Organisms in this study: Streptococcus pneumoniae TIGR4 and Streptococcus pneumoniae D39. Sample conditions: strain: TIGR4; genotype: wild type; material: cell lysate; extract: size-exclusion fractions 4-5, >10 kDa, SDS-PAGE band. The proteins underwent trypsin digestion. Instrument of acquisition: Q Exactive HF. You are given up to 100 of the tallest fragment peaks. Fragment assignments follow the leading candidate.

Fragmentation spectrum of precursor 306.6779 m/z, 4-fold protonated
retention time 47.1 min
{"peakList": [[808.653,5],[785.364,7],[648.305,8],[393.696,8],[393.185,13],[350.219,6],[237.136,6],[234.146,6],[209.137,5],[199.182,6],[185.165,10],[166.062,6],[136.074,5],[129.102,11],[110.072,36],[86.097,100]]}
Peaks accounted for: 86.097: imm. L/I, 110.072: imm. H, 129.102: y1-H2O, 136.074: imm. Y, 199.182: a2, 209.137: internal VH-CO, 234.146: y2, 237.136: internal VH, 350.219: internal LVH, 393.185: y6^2, 648.305: y5, 785.364: y6
Likeliest peptide: IILVHYNHSK
Confidence: fairly high
Precursor error: +0.2 ppm
Backbone bonds with an ion: 3 of 9
Neutral mass: 1222.682 Da
Stretches of unproven order: I1-V4, Y6-H8, S9-K10